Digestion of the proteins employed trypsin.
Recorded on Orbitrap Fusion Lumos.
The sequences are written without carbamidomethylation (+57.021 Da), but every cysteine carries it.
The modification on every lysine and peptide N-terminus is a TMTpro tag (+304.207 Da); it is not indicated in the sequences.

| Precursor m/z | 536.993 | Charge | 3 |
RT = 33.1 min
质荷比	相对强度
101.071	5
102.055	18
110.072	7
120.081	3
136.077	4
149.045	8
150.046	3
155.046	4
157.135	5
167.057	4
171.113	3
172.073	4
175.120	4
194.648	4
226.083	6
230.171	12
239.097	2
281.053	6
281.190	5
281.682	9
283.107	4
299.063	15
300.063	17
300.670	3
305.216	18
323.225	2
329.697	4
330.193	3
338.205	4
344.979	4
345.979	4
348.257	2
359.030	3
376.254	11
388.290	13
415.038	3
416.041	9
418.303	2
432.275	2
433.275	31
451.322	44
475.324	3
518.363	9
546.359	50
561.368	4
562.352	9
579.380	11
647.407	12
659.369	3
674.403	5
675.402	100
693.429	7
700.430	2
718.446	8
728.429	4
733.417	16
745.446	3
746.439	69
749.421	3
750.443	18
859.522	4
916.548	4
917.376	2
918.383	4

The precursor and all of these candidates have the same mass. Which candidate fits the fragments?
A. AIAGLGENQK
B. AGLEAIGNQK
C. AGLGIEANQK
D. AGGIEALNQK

Which one? B, AGLEAIGNQK.

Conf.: high
Interpreted peaks: 675.402 (b4+), 746.439 (b5+), 546.359 (b3+), 451.322 (y1+), 433.275 (b2+), 102.055 (imm. E), 305.216 (tag ion), 750.443 (y4+), 733.417 (y4-NH3+), 647.407 (a4+), 376.254 (b1+), 579.380 (y2+), 281.682 (y2-NH3++), 518.363 (a3+), 562.352 (y2-NH3+), 718.446 (a5+), 693.429 (y3+), 101.071 (imm. Q), 728.429 (b5-H2O+), 859.522 (b6+), 172.073 (GN internal), 561.368 (y2-H2O+), 916.548 (b7+), 171.113 (GL internal), 348.257 (a1+)